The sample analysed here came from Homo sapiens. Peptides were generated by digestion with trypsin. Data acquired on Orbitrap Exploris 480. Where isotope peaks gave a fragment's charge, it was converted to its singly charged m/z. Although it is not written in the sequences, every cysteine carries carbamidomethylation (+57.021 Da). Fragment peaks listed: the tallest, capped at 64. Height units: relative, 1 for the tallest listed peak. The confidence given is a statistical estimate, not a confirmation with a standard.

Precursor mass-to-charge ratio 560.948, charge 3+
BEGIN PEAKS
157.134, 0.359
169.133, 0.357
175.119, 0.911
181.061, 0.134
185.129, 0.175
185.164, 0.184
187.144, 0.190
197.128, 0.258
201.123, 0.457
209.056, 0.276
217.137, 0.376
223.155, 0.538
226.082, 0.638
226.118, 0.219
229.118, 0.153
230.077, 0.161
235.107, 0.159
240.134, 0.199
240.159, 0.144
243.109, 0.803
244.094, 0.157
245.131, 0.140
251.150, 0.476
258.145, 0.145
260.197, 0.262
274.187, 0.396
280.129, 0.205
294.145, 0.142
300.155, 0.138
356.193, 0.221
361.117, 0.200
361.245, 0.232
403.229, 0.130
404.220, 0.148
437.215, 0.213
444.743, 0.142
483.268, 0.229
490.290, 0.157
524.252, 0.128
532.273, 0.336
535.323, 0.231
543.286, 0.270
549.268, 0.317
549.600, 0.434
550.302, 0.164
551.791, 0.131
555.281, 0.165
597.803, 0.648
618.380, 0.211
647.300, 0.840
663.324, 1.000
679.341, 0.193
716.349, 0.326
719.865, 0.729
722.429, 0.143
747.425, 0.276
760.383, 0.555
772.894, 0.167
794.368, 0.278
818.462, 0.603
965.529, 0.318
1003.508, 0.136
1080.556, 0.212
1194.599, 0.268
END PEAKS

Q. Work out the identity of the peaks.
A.
y2 +LK: 260.197
y3 +T: 361.245
y4 +E: 490.290
y5 +K: 618.380
y6 +E: 747.425
y7 +A: 818.462
y8 +F: 965.529
y8^2: 483.268
y9 +D: 1080.556
y10 +N: 1194.599
y10^2: 597.803
y11^2 +M: 663.324
y12^2 +L: 719.865
b2 +NQ: 243.109
b3 +L: 356.193
y9-17^2: 532.273
b2-17: 226.082
int MND: 361.117

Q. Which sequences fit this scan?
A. NQLMNDFAEKETLK, probability 99%

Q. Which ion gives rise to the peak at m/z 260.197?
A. Identity of m/z 260.197: y2 - the last 2 residues (LK), charge 1+.

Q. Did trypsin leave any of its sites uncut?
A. The number of missed sites is 1: after K10.

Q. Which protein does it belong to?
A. DNA repair protein RAD50 (RAD50, Q92878), residues 412 to 425.

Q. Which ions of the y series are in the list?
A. y2, y3, y4, y5, y6, y7, y8, y9, y10, y11 and y12.